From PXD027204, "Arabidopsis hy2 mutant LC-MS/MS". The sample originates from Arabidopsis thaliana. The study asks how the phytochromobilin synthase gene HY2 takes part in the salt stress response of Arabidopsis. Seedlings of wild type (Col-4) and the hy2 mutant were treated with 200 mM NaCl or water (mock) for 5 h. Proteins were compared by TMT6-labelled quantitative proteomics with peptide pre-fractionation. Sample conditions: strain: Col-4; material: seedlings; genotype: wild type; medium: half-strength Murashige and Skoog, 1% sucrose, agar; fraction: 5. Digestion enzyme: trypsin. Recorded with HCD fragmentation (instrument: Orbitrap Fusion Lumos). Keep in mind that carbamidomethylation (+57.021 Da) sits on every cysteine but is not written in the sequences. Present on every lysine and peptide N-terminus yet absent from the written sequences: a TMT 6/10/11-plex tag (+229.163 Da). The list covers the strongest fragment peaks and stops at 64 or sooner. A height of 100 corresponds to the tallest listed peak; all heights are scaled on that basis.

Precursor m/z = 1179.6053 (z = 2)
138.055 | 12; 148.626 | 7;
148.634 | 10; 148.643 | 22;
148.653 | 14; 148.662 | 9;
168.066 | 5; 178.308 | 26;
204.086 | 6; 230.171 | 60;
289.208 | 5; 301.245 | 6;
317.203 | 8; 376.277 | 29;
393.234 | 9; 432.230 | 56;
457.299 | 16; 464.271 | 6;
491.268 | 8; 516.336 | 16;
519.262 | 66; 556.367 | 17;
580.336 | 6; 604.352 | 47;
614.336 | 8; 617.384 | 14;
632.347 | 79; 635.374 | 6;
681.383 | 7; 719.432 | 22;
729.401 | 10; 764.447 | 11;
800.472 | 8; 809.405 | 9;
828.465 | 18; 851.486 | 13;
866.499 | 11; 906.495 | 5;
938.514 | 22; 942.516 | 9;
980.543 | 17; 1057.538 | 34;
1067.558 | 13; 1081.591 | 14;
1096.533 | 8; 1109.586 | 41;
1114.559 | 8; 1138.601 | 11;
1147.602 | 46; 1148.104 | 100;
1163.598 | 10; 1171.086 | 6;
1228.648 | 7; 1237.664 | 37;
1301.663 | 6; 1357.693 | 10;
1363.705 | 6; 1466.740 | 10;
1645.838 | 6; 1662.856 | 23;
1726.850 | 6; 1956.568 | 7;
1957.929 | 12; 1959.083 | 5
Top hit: SDSLPVNDGLESSFTGM(ox)K (very strong, 99%)
PTMs: oxidation on M17; Chemical formula: C95[13C]8H166N22[15N]2O36S; Theoretical neutral mass: 2357.1826 Da; Precursor mass error: +5.7 ppm; Share of listed intensity explained: 68%; Bonds covered: 12 of 17; Order not shown by the fragments: L10-F14, G16-M17
Annotation: {"230.171": "whole tag", "289.208": "a1", "317.203": "b1", "376.277": "y1", "432.230": "b2", "491.268": "a3", "516.336": "y3-CH4SO", "519.262": "b3", "580.336": "y3", "604.352": "a4", "614.336": "b4-H2O", "617.384": "y4-CH4SO", "632.347": "b4", "681.383": "y4", "729.401": "b5", "764.447": "y5-CH4SO", "800.472": "a6", "828.465": "b6", "851.486": "y6-CH4SO", "938.514": "y7-CH4SO", "942.516": "b7", "1057.538": "b8", "1067.558": "y8-CH4SO", "1114.559": "b9", "1147.602": "precursor-CH4SO^2+", "1148.104": "precursor-CH4SO^2+ isotope", "1171.086": "precursor-NH3^2+", "1237.664": "y10-CH4SO", "1301.663": "y10", "1466.740": "y12-CH4SO", "1662.856": "y14-CH4SO", "1726.850": "y14"}